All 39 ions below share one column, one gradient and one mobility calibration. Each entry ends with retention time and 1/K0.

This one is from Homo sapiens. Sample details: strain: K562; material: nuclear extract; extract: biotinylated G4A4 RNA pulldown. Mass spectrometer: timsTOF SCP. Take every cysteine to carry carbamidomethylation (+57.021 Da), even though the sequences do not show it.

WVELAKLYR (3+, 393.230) RT 27.3 min; 1/K0 = 0.772
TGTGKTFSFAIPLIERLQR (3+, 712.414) RT 36.2 min; 1/K0 = 0.975
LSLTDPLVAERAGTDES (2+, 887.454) RT 30.2 min; 1/K0 = 1.072
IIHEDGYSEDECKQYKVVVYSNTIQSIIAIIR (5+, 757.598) RT 41.8 min; 1/K0 = 0.988
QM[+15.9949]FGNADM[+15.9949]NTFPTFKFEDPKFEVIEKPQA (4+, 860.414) RT 33.4 min; 1/K0 = 1.033
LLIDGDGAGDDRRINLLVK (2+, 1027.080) RT 27.4 min; 1/K0 = 1.210
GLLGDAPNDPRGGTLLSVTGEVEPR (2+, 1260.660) RT 31.6 min; 1/K0 = 1.275
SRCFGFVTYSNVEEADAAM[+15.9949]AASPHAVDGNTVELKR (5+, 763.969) RT 26.6 min; 1/K0 = 0.999
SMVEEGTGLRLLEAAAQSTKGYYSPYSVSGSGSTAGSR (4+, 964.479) RT 38.0 min; 1/K0 = 1.175
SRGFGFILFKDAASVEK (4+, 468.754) RT 31.7 min; 1/K0 = 0.752
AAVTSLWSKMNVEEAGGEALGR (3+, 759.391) RT 32.0 min; 1/K0 = 0.991
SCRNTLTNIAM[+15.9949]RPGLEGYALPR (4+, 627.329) RT 25.2 min; 1/K0 = 0.891
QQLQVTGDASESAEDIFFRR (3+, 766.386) RT 31.7 min; 1/K0 = 0.994
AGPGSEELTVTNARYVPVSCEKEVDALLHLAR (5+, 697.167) RT 35.8 min; 1/K0 = 0.917
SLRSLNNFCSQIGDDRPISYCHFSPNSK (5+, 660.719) RT 25.7 min; 1/K0 = 0.918
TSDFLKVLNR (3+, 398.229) RT 26.6 min; 1/K0 = 0.707
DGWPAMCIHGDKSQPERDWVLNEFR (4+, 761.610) RT 33.0 min; 1/K0 = 0.959
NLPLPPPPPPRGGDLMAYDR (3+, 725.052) RT 27.9 min; 1/K0 = 0.862
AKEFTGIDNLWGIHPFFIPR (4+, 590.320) RT 41.6 min; 1/K0 = 0.897
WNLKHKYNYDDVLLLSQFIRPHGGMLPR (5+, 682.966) RT 35.4 min; 1/K0 = 0.969
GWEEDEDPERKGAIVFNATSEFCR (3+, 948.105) RT 29.2 min; 1/K0 = 0.989
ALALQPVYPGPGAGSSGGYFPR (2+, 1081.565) RT 32.4 min; 1/K0 = 1.186
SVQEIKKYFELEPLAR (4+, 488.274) RT 30.4 min; 1/K0 = 0.781
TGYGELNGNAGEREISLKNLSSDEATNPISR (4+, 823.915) RT 26.3 min; 1/K0 = 1.026
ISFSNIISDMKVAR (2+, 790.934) RT 35.5 min; 1/K0 = 1.075
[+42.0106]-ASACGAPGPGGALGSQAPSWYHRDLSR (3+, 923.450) RT 26.0 min; 1/K0 = 0.978
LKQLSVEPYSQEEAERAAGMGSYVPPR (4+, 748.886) RT 25.6 min; 1/K0 = 0.972
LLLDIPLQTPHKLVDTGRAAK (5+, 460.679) RT 27.5 min; 1/K0 = 0.791
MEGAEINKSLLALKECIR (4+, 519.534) RT 29.5 min; 1/K0 = 0.846
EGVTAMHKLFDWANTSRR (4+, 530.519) RT 27.9 min; 1/K0 = 0.785
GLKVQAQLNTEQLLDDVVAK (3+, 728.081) RT 34.8 min; 1/K0 = 0.907
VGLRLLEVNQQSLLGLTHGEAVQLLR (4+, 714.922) RT 41.2 min; 1/K0 = 0.947
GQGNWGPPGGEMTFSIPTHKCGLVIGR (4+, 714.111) RT 30.5 min; 1/K0 = 0.964
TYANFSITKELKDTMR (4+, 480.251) RT 27.5 min; 1/K0 = 0.774
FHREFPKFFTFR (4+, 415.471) RT 26.5 min; 1/K0 = 0.747
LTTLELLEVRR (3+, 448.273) RT 28.9 min; 1/K0 = 0.760
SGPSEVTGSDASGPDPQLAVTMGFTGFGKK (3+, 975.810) RT 33.5 min; 1/K0 = 1.141
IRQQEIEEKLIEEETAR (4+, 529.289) RT 24.6 min; 1/K0 = 0.811
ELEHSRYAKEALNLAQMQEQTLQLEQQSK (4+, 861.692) RT 29.8 min; 1/K0 = 1.046